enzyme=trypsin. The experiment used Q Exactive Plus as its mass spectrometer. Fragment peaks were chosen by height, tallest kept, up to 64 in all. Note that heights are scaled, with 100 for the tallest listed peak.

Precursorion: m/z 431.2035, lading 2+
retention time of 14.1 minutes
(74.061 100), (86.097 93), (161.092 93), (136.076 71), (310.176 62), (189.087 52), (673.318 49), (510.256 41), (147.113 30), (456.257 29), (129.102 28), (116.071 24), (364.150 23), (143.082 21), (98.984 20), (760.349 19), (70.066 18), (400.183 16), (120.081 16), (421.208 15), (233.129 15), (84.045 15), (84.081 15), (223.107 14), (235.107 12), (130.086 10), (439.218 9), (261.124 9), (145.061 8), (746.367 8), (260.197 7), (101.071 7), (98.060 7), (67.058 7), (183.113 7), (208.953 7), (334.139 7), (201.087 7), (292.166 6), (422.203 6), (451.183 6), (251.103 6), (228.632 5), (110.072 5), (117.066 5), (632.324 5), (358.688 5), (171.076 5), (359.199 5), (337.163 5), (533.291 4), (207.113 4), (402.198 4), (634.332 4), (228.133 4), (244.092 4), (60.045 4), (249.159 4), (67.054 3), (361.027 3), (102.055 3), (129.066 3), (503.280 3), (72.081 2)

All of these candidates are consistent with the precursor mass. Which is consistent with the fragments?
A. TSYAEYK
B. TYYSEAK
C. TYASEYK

Option A.

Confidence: firm
Matched peaks:
* 74.06 = a1
* 161.09 = a2
* 136.08 = immonium Y
* 310.18 = y2
* 189.09 = b2
* 673.32 = y5
* 510.26 = y4
* 147.11 = y1
* 129.10 = y1-H2O
* 364.15 = YAE internal
* 760.35 = y6
* 421.21 = y3-H2O
* 84.05 = immonium E-H2O
* 84.08 = immonium K-NH3
* 223.11 = SY-CO internal
* 235.11 = YA internal
* 130.09 = y1-NH3
* 439.22 = y3
* 334.14 = b3-H2O
* 201.09 = AE internal
* 292.17 = y2-H2O
* 451.18 = SYAE internal
* 251.10 = SY internal
* 171.08 = b2-H2O
* 337.16 = y5 2+
* 207.11 = YA-CO internal
* 60.05 = immonium S
* 102.06 = immonium E